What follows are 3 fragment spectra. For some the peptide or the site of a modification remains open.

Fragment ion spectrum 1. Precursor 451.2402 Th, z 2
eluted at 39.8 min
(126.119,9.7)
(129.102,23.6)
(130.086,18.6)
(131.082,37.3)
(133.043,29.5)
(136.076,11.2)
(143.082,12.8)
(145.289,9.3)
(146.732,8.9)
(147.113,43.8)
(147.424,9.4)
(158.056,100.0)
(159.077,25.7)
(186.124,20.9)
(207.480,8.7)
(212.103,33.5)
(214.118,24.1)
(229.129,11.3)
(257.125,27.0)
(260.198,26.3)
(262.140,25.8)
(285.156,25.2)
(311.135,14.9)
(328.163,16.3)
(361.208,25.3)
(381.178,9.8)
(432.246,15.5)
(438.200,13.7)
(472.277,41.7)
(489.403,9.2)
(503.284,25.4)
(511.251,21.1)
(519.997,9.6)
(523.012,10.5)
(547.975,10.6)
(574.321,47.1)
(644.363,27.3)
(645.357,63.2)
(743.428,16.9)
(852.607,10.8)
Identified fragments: y1 +K at 147.113, y2 +D at 262.140, y3 +V at 361.208, y4 +A at 432.246, y5 +A at 503.284, y6 +A at 574.321, y7 +A at 645.357, b1 +[+43.0058]-N at 158.056, b2 +V at 257.125, b3 +A at 328.163, y1-H2O at 129.102, y1-NH3 at 130.086, b3-NH3 at 311.135, a2 at 229.129, AA internal at 143.082, AAA internal at 214.118, AAAA internal at 285.156
Interpretation: [+43.0058]-NVAAAAVDK
Reliability: 85%
Runners-up: none in contention
Modified residues: carbamylation on the N-terminus; Error: -0.7 ppm; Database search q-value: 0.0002; Protein: Perilipin-4-like isoform X1 (LOC113502218, A0A7E5WFK9); Observed mass: 900.466 Da; Order taken from the database: none

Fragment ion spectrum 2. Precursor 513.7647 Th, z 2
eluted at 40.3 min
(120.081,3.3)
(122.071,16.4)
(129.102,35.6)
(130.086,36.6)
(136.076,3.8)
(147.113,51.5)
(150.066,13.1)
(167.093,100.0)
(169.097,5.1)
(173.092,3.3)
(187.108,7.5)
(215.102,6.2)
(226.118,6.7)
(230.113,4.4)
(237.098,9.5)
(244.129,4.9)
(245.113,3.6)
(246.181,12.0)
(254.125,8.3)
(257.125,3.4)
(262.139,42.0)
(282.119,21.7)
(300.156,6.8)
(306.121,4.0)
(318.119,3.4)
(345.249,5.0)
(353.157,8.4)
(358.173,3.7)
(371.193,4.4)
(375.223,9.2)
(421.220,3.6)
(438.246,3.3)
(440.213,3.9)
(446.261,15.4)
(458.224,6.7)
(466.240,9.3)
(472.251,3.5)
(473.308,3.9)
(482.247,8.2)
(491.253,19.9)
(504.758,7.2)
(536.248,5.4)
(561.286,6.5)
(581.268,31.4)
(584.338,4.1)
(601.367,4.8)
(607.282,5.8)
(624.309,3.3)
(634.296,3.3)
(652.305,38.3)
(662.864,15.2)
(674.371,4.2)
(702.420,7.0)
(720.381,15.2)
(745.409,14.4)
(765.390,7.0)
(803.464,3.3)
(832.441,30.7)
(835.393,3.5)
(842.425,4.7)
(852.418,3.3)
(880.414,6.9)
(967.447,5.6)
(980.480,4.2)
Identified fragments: y1 +K at 147.113, y2 +D at 262.139, y3 +L at 375.223, y4 +A at 446.261, y5 +D at 561.286, y6 +I at 674.371, y7 +A at 745.409, y8 +S at 832.441, b2 +[+57.0215]-HS at 282.119, b3 +A at 353.157, b4 +I at 466.240, b5 +D at 581.268, b6 +A at 652.305, b7 +L at 765.390, b8 +D at 880.414, y1-H2O at 129.102, y1-NH3 at 130.086, y2-H2O at 244.129, y2-NH3 at 245.113, b6-H2O at 634.296, a1 at 167.093, a2 at 254.125, a4 at 438.246, a6 at 624.309, a8 at 852.418, prec-H2O(2+) at 504.758, AID internal at 300.156, AIDA internal at 371.193
Interpretation: [+57.0215]-HSAIDALDK
Reliability: 55%
Runners-up: H[+57.0215]SAIDALDK, probability 35%
Protein: Perilipin-4-like isoform X1 (LOC113502218, A0A7E5WFK9); Observed mass: 1025.515 Da

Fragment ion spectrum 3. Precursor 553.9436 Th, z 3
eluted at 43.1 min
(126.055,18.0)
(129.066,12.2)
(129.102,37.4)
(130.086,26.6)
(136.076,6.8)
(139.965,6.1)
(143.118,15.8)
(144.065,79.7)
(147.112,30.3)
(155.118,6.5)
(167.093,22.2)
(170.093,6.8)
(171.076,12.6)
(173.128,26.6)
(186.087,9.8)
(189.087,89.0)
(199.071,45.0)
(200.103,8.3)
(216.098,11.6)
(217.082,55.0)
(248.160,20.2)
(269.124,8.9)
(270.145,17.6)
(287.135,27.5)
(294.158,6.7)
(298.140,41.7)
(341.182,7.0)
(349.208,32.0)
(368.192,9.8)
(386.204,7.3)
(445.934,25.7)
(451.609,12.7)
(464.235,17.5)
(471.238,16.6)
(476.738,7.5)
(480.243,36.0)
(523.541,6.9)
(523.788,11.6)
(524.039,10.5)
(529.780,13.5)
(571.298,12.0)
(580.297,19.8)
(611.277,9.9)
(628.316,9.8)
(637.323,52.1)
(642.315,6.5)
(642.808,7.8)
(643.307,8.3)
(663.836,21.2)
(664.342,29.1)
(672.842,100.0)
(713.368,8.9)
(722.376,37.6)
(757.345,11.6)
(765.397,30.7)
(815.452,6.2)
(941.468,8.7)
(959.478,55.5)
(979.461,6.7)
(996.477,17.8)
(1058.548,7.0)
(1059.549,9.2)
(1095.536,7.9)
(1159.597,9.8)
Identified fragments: y1 +K at 147.112, y2 +T at 248.160, y3 +T at 349.208, y4 +D at 464.235, y7 +TTV at 765.397, y8 +H[+57.0215] at 959.478, y8(2+) at 480.243, y9 +V at 1058.548, y9(2+) at 529.780, y10 +T at 1159.597, y10(2+) at 580.297, y11(2+) +N at 637.323, y12(2+) +A at 672.842, y13(2+) +V at 722.376, b2 +DT at 217.082, b9 at 996.477, y1-H2O at 129.102, y1-NH3 at 130.086, y8-H2O at 941.468, y8-H2O(2+) at 471.238, y10-H2O(2+) at 571.298, y11-H2O(2+) at 628.316, y12-H2O(2+) at 663.836, y13-H2O(2+) at 713.368, b2-H2O at 199.071, b3-H2O at 298.140, a2 at 189.087, AN internal at 186.087, NT internal at 216.098, ANT-H2O internal at 269.124, ANT internal at 287.135, VH[+57.0215] internal at 294.158, TVAN internal at 386.204, y12-H2O(2+) M+1 at 664.342, y9 M+1 at 1059.549
Interpretation: DTVANTVH[+57.0215]TTVDTTK
Reliability: 90%
Runners-up: none in contention
Modified residues: carbamidomethylation on H8; Error: -1.3 ppm; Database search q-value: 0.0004; Protein: Perilipin-4-like isoform X1 (LOC113502218, A0A7E5WFK9); Observed mass: 1658.809 Da; Order taken from the database: D1-T2, T10-V11

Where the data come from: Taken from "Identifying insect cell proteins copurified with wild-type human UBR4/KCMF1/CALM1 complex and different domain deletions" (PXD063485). The sample derives from Trichoplusia ni. Experimental condition: strain: High Five cells; material: purified recombinant human UBR4/KCMF1/CALM1 complex with copurified insect proteins; extract: HisTrap affinity and size-exclusion purification. Cleaved with trypsin. Tandem mass spectra were obtained on Orbitrap Exploris 480 by means of HCD fragmentation.